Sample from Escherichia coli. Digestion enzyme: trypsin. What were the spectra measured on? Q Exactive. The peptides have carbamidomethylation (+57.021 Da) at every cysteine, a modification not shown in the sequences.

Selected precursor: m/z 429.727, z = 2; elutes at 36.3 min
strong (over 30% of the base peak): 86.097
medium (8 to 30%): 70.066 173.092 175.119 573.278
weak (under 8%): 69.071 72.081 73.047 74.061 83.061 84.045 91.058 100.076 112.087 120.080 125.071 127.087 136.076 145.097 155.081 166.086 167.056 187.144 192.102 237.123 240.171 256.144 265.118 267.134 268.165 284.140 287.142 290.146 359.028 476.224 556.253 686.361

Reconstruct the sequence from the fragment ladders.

In neutral form, the 2+ precursor at m/z 429.727 has a mass of 857.439 Da.

y series (read from the C-terminus; start 19.018, water plus a proton):
y1 175.119: +156.101 = R
y2 290.146: +115.027 = D
y3 476.224: +186.078 = W
y4 573.278: +97.054 = P
y5 686.361: +113.083 = L/I
The gap from the last y ion to the whole peptide (MH+) is 172.09, which corresponds to a gap consistent with A + T

That gives {172.09}LPWDR; these steps do not settle the rest. Mass does not tell L from I, so L stands for either.

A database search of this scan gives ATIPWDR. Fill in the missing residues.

- AT: calculated 172.085, observed 172.09
Peptide mass: 857.440 Da (calculated).

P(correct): 99%
Fragment ions: immonium L/I 86.10; y4 573.28; immonium P 70.07; y1 175.12; b2 173.09; b2-H2O 155.08; b3-H2O 268.17; a2 145.10; y3 476.22; immonium T 74.06; internal PW 284.14; y4(2+) 287.14; y5 686.36; internal PW-CO 256.14; y2 290.15; y4-NH3 556.25; immonium R-NH3 112.09